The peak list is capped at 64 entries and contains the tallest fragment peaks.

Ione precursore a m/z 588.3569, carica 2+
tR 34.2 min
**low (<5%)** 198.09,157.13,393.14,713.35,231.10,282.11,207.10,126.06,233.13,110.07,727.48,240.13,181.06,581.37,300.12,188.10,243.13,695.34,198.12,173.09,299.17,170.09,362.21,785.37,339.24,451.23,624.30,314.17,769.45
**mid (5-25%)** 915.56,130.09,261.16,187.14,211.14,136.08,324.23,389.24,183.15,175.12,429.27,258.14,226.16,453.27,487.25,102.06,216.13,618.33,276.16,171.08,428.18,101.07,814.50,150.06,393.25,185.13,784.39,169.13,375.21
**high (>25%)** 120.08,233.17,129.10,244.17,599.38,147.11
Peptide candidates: {"FLTSKPILEK": 0.99}
Theoretical neutral mass: 1174.6962 Da | Intensity explained: 65% | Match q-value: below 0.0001 | From protein: Maltodextrin-binding protein (HMPREF9195_02129, A0AA87NKD9) | Protein positions: 321-330
Interpreted peaks: 120.08 immonium F, 233.17 a2, 129.10 y1-H2O, 599.38 y5, 147.11 y1, 915.56 y8, 130.09 y1-NH3, 261.16 b2, 211.14 int PI, 324.23 int PIL, 389.24 y3, 183.15 int PI-CO, 258.14 y2-H2O, 226.16 int KP, 453.27 int PILE, 102.06 immonium E, 216.13 int SK, 276.16 y2, 814.50 y7, 727.48 y6, 581.37 y5-H2O, 243.13 int LE, 198.12 int SK-H2O, 362.21 b3, 339.24 int KPI, 769.45 b7-H2O

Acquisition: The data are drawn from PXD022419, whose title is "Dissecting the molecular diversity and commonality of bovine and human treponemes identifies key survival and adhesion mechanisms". Conditions of this sample: material: cell pellet. The sample was digested using trypsin. The spectra were recorded on Q Exactive.